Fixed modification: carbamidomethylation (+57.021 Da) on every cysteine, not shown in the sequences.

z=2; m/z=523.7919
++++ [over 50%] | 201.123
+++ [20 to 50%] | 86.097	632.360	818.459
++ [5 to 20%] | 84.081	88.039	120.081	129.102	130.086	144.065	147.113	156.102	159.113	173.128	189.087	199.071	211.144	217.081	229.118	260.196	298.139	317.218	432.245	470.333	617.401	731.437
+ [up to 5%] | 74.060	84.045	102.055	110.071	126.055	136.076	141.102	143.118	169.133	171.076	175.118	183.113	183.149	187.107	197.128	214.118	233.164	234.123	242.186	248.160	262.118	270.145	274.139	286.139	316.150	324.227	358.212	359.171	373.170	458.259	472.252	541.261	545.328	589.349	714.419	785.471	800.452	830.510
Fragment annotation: [(84.081, "imm(K-NH3)"), (86.097, "imm(L/I)"), (88.039, "a1+"), (129.102, "y1-H2O+"), (130.086, "y1-NH3+"), (147.113, "y1+"), (159.113, "SV-CO internal"), (187.107, "SV internal"), (201.123, "a2+"), (229.118, "b2+"), (242.186, "y2-H2O+"), (260.196, "y2+"), (274.139, "SVS internal"), (286.139, "LDG internal"), (298.139, "b3-H2O+"), (316.150, "b3+"), (317.218, "y3+"), (373.170, "SLDG internal"), (432.245, "y4+"), (545.328, "y5+"), (632.360, "y6+"), (800.452, "y8-H2O+"), (818.459, "y8+")]
Leading candidate: DISVSLDGLK 0.99
Chemical formula: C45H79N11O17
Monoisotopic mass: 1045.5655 Da
Mass error: +3.5 ppm
Matched intensity: 62%
Cleavages seen: 8 of 9
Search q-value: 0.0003
Protein match: GPAT3_4 (MEDL_2351, A0A8S3PYT2)
Order not shown by the fragments: D1-I2

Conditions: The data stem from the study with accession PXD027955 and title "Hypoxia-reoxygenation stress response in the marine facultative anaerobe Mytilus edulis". Sample species: Mytilus edulis. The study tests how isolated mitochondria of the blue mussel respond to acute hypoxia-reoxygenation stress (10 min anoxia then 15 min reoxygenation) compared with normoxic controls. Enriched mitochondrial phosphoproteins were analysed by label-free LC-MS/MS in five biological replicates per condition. Sample conditions: material: digestive gland mitochondria; extract: phosphoprotein enrichment; treatment: hypoxia-reoxygenation (10 min anoxia, 15 min reoxygenation). Proteins were cut into peptides with trypsin. MS instrument: Q Exactive.